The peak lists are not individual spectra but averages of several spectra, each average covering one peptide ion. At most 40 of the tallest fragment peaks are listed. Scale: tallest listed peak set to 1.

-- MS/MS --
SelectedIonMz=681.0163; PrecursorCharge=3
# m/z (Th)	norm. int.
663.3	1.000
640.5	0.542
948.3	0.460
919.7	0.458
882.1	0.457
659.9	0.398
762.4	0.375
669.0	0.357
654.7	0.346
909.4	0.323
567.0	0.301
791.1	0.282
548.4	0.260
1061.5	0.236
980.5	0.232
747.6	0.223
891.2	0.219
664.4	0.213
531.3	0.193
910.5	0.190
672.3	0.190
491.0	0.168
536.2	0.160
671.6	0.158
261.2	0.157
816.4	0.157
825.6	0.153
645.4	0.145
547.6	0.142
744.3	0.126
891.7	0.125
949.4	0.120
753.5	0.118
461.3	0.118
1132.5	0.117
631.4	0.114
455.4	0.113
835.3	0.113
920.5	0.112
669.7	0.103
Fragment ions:
y5: 461.3
y6: 548.4
y7: 663.3
y8: 762.4
y9: 909.4
y9(2+): 455.4
y10: 980.5
y10(2+): 491.0
y11(2+): 547.6
y13(2+): 654.7
y15(2+): 753.5
b4: 536.2
b7: 835.3
b9: 1061.5
b10: 1132.5
b10(2+): 567.0
b11(2+): 640.5
b13(2+): 747.6
b14(2+): 791.1
b17(2+): 919.7
b18(2+): 948.3
b11-H2O(2+): 631.4
b15-H2O(2+): 825.6
y3 or b2: 261.2
b9(2+) or y6-NH3: 531.3
y13-H2O(2+) or y7-H2O: 645.4
y8-H2O or y15-H2O(2+): 744.3
b16-H2O(2+) or y17-H2O(2+): 882.1
y17(2+) or b16(2+): 891.2
y7 13C: 664.4
y9 13C: 910.5
Candidates:
#1 FIQM[Oxidation]PTTLLAM[Oxidation]VDSSIGGK (99%)
PTMs: oxidation on M4 and oxidation on M11
Molecular formula: C89H149N21O29S2
Calculated mass: 2040.0272 Da
Matched intensity: 82%
Bond coverage: 12 of 18
Protein: Pentafunctional AROM polypeptide (aro1, Q9P7R0)
Protein positions: 134-152
Organism: Schizosaccharomyces pombe

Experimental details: Derived from Schizosaccharomyces pombe. Fragmentation was carried out by CID. Fragments were measured at unit resolution, so match them within 0.5 m/z.